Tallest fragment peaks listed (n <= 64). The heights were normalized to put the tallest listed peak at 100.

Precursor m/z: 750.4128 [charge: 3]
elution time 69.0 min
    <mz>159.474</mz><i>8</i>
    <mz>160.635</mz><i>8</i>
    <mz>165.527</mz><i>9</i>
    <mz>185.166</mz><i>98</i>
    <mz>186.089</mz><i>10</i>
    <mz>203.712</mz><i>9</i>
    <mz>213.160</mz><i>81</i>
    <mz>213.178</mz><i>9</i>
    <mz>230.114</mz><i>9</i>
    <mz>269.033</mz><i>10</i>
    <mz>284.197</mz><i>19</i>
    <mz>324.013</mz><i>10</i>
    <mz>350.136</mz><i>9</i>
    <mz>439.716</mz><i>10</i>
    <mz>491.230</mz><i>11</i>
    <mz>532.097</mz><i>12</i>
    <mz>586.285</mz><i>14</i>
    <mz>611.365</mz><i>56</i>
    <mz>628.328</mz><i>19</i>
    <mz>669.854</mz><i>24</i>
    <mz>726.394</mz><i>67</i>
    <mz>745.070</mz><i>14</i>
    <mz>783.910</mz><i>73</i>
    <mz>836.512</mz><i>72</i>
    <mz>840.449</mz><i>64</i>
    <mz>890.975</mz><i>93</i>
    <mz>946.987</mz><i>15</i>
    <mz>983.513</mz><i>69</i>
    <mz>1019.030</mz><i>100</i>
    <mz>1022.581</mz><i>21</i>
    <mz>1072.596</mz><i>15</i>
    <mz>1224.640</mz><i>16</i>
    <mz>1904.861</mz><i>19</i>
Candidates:
  VLAGQTLDINMAGEPKPNRPK 0.99
Modifications: none | Formula: C97H165N29O30S | Calculated mass: 2248.1998 Da | Cleavages seen: 11 of 20 | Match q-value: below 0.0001 | Source protein: RNA-binding protein Raly (Raly, Q64012) | Residues: 79-99
Ions assigned:
    <mz>159.474</mz><i>8</i> = ?
    <mz>160.635</mz><i>8</i> = ?
    <mz>165.527</mz><i>9</i> = ?
    <mz>185.166</mz><i>98</i> = a2
    <mz>186.089</mz><i>10</i> = internal GQ
    <mz>203.712</mz><i>9</i> = ?
    <mz>213.160</mz><i>81</i> = b2
    <mz>213.178</mz><i>9</i> = ?
    <mz>230.114</mz><i>9</i> = internal QT
    <mz>269.033</mz><i>10</i> = ?
    <mz>284.197</mz><i>19</i> = b3
    <mz>324.013</mz><i>10</i> = ?
    <mz>350.136</mz><i>9</i> = ?
    <mz>439.716</mz><i>10</i> = ?
    <mz>491.230</mz><i>11</i> = ?
    <mz>532.097</mz><i>12</i> = ?
    <mz>586.285</mz><i>14</i> = ?
    <mz>611.365</mz><i>56</i> = y5
    <mz>628.328</mz><i>19</i> = ?
    <mz>669.854</mz><i>24</i> = y12 2+
    <mz>726.394</mz><i>67</i> = y13 2+
    <mz>745.070</mz><i>14</i> = ?
    <mz>783.910</mz><i>73</i> = y14 2+
    <mz>836.512</mz><i>72</i> = y7
    <mz>840.449</mz><i>64</i> = y15 2+
    <mz>890.975</mz><i>93</i> = y16 2+
    <mz>946.987</mz><i>15</i> = ?
    <mz>983.513</mz><i>69</i> = y18 2+
    <mz>1019.030</mz><i>100</i> = y19 2+
    <mz>1022.581</mz><i>21</i> = y9
    <mz>1072.596</mz><i>15</i> = ?
    <mz>1224.640</mz><i>16</i> = y11
    <mz>1904.861</mz><i>19</i> = ?

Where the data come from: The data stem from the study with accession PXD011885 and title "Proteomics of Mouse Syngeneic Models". Sample species: Mus musculus. Conditions of this sample: strain: EL4; tumor type: T cell lymphoma; extract: membrane-enriched fraction. Cleavage enzyme: trypsin. MS2 spectra: HCD, acquired on Q Exactive.